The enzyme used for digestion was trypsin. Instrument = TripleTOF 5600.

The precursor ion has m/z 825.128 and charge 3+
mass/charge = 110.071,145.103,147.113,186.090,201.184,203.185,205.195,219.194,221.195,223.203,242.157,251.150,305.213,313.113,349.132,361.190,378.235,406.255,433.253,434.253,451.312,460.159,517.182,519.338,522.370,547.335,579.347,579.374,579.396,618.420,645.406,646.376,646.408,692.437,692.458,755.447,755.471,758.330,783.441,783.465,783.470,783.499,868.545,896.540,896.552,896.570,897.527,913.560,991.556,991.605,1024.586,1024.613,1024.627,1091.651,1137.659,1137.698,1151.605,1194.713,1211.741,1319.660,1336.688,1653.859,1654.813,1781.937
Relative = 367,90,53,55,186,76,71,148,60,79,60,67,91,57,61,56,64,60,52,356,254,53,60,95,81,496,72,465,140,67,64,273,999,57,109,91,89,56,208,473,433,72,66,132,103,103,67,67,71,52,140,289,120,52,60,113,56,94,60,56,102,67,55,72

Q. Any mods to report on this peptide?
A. Yes; an iTRAQ 8-plex tag on the N-terminus, carbamidomethylation on C10 and an iTRAQ 8-plex tag on K17.

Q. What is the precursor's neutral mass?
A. (m/z − 1.00728) × 3 = 2472.362 Da.

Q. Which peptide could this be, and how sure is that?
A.
  [iTRAQ8plex]-EIVHIQIGQC[Carbamidomethyl]GNQIGAK[iTRAQ8plex]: firm, 99%

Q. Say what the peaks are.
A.
b3 646.408
b2 547.335
b4 783.465
y3 579.374
immonium H 110.071
b1 434.253
b6 1024.613
y1 451.312
b7 1137.698
y4 692.458
b5 896.552
y10 1336.688
a2 519.338
b8 1194.713
tag ion 305.213
a4 755.471
b13 1781.937
internal HI 251.150
a3 618.420
b12 1653.859
a1 406.255
y8 1151.605
y10-NH3 1319.660
internal QC[Carbamidomethyl]GN 460.159

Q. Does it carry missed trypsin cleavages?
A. The peptide contains none.

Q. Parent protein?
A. Tubulin beta chain (TUBB1, B5LX42), residues 3 to 19.

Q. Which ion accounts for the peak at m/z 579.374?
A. m/z 579.374 corresponds to y3, i.e. the last 3 residues (GAK), charge 1+.